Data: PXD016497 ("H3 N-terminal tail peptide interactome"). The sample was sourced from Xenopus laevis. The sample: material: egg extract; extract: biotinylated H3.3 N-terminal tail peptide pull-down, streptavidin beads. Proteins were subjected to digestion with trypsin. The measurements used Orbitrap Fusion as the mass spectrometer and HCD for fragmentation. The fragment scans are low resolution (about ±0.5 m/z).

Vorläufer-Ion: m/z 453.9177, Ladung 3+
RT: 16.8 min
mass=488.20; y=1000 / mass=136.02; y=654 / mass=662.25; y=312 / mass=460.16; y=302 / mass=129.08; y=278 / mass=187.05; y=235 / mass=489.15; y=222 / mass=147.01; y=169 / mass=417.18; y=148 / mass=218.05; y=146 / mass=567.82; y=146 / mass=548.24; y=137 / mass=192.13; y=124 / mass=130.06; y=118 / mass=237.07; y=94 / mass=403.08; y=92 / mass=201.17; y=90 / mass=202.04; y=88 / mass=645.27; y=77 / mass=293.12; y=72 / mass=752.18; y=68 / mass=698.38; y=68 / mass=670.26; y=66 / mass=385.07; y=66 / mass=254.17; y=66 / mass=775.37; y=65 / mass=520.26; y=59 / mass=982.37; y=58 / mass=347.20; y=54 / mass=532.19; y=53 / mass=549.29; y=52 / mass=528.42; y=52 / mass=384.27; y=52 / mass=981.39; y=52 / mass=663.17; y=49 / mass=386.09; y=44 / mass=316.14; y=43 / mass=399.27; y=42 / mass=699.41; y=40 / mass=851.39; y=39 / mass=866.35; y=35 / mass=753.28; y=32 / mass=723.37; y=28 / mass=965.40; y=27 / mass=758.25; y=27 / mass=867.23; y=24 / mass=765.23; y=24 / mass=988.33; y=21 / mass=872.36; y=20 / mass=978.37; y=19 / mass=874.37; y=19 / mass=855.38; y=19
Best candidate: RPYAPINSNSIK
Match confidence: confident, 99%
PTMs: none
Formula: C60H98N18O18
Calculated monoisotopic mass: 1358.7306 Da
Error: +0.5 ppm
Share of listed intensity explained: 66%
Bonds covered: 8 of 11
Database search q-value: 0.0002
Measured neutral mass: 1358.731 Da
Assigned peaks:
- b4, 488.20
- imm Y, 136.02
- y6, 662.25
- a4, 460.16
- a1 or y1-H2O, 129.08
- b4 13C, 489.15
- y1, 147.01
- b3, 417.18
- y5, 548.24
- b2-NH3, 237.07
- y6-NH3, 645.27
- b5^2, 293.12
- b6, 698.38
- b2, 254.17
- y7, 775.37
- y3, 347.20
- y5 13C, 549.29
- y6 13C, 663.17
- b6 13C, 699.41
- y8, 872.36